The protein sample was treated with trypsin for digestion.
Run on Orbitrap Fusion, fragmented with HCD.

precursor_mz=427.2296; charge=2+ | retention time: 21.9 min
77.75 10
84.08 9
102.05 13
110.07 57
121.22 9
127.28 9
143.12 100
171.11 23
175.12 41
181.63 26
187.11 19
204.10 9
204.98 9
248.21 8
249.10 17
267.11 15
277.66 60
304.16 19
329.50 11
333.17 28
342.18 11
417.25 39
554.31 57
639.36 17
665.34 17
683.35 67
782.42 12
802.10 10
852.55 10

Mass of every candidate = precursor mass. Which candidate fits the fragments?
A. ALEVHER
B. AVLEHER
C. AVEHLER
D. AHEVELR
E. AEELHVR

Result: C, AVEHLER.

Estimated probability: 99%
Interpreted peaks: [(102.05, "imm E"), (110.07, "imm H"), (143.12, "a2"), (171.11, "b2"), (175.12, "y1"), (249.10, "int(EH-18)"), (267.11, "int(EH)"), (277.66, "y4^2+"), (304.16, "y2"), (333.17, "y5-18^2+"), (342.18, "y5^2+"), (417.25, "y3"), (554.31, "y4"), (665.34, "y5-18"), (683.35, "y5"), (782.42, "y6")]